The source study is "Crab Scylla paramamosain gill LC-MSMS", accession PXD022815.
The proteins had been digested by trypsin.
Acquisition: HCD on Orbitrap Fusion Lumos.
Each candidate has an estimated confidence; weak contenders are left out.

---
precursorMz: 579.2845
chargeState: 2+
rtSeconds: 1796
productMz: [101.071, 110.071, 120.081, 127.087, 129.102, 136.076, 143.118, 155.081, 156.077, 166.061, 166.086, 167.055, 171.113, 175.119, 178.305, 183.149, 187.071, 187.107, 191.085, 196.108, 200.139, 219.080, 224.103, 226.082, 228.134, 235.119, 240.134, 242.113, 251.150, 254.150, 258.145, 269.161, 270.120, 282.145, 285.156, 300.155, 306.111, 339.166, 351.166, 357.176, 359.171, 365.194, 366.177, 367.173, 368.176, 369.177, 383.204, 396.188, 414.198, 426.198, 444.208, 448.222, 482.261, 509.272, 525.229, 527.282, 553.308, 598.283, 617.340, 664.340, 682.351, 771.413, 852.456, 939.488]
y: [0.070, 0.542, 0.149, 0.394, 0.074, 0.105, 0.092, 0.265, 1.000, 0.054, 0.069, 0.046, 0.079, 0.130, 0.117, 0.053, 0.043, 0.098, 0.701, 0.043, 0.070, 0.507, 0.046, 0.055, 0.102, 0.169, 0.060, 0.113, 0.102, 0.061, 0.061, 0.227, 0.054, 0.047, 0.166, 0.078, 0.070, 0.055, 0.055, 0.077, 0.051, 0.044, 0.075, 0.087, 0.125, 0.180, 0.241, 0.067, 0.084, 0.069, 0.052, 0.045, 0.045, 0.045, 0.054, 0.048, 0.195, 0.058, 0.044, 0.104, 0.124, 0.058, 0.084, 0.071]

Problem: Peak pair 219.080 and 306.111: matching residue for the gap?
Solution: Here the gap is 87.031, a match for serine (S) with its residue mass of 87.032.

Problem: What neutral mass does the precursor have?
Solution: The neutral mass is 1156.554 Da, from (m/z − 1.00728) × 2.

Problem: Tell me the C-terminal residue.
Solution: Histidine (H)

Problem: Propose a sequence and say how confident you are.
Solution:
1. M[+15.9949]ASGLEGINLH (confidence 0.99)

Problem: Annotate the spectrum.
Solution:
156.077	y1 +H
269.161	y2 +L
383.204	y3 +N
553.308	y5 +GI
682.351	y6 +E
852.456	y8 +GL
939.488	y9 +S
219.080	b2 +M[+15.9949]A
306.111	b3 +S
251.150	y2-H2O
365.194	y3-H2O
366.177	y3-NH3
664.340	y6-H2O
155.081	b2-CH4SO
242.113	b3-CH4SO
598.283	b7-CH4SO
191.085	a2
143.118	internal-GL-CO
171.113	internal-GL
187.071	internal-EG
200.139	internal-IN-CO
228.134	internal-IN
240.134	internal-SGL-H2O
258.145	internal-SGL
282.145	internal-GLE-H2O
285.156	internal-GIN
300.155	internal-GLE
357.176	internal-GLEG
414.198	internal-EGIN
110.071	Imm-H